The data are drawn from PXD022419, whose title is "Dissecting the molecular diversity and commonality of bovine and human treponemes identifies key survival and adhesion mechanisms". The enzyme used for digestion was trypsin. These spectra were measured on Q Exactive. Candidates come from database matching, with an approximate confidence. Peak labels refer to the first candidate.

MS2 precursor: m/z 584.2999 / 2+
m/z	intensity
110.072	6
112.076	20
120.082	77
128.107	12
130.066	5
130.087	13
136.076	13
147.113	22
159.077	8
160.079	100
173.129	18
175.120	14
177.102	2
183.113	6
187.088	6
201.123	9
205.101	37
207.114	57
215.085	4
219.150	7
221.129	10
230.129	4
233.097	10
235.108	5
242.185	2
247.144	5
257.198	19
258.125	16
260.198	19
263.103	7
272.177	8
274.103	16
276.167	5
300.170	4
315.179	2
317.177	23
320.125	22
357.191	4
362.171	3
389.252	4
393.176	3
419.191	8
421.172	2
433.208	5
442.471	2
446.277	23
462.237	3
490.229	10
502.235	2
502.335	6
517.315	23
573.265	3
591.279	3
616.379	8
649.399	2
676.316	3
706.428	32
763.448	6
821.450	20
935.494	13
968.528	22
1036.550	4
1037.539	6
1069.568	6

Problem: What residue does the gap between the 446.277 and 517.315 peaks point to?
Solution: For a gap of 71.038, the match is alanine (A), with residue mass 71.037.

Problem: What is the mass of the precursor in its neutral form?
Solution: It comes to 1166.585 Da, via (m/z − 1.00728) × 2.

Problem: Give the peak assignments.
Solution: 147.113 is y1, 260.198 is y2, 446.277 is y3, 517.315 is y4, 616.379 is y5, 763.448 is y6, 935.494 is y8, 1036.550 is y9, 233.097 is b2, 130.087 is y1-NH3, 242.185 is y2-H2O, 215.085 is b2-H2O, 205.101 is a2, 274.103 is int. TGD, 320.125 is int. GDF, 357.191 is int. VAW, 362.171 is int. DFV, 419.191 is int. GDFV, 421.172 is int. TGDF, 433.208 is int. DFVA, 120.082 is F immonium

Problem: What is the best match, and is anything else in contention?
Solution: MTGDFVAWLK, confident, 99%
Likely interfering peptide: VTFDGFLITR, 2+, precursor 584.82. Ions: 175.120 is y1, 201.123 is b2, 276.167 is y2, 389.252 is y3, 502.335 is y4, 706.428 is y6, 821.450 is y7, 968.528 is y8, 1069.568 is y9